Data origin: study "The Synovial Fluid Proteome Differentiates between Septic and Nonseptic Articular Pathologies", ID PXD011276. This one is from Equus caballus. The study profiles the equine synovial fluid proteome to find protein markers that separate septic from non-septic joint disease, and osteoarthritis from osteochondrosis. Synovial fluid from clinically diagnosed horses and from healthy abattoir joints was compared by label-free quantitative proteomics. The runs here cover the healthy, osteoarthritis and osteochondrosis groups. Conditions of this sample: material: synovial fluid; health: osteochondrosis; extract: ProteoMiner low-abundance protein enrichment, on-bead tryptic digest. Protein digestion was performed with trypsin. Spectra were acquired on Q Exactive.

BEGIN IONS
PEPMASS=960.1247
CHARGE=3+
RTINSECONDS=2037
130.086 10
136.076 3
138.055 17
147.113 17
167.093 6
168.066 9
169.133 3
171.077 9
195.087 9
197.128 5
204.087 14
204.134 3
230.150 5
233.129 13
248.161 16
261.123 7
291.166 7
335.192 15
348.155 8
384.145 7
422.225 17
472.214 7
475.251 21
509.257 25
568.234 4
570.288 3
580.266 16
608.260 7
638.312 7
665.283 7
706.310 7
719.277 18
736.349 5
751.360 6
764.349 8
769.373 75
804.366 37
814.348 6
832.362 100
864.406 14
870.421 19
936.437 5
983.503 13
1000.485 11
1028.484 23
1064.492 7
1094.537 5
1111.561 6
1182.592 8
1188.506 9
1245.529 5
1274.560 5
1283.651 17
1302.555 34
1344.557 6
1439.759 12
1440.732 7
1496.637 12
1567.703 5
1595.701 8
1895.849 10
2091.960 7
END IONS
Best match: (+57.02)-REEC(+57.02)SIPVC(+57.02)GGHGVTAQLTPYSSSTK 70%
Annotation: 130.086 = y1-17 | 136.076 = imm Y | 147.113 = y1 | 167.093 = GH-28 internal | 169.133 = PV-28 internal | 195.087 = GH internal | 197.128 = PV internal | 230.150 = y2-18 | 233.129 = PY-28 internal | 248.161 = y2 | 261.123 = PY internal | 335.192 = y3 | 348.155 = PYS internal | 422.225 = y4 | 472.214 = b3 | 509.257 = y5 | 608.260 = PVC(+57.02)GGH internal | 719.277 = b5 | 751.360 = y7-18 | 769.373 = y7 | 804.366 = a6 | 814.348 = b6-18 | 832.362 = b6 | 870.421 = y8 | 983.503 = y9 | 1000.485 = a8 | 1028.484 = b8 | 1094.537 = y10-17 | 1111.561 = y10 | 1182.592 = y11 | 1188.506 = b9 | 1245.529 = b10 | 1274.560 = a11 | 1283.651 = y12 | 1302.555 = b11 | 1496.637 = b13 | 1567.703 = a14 | 1595.701 = b14 | 1895.849 = b17 | 2091.960 = b19-18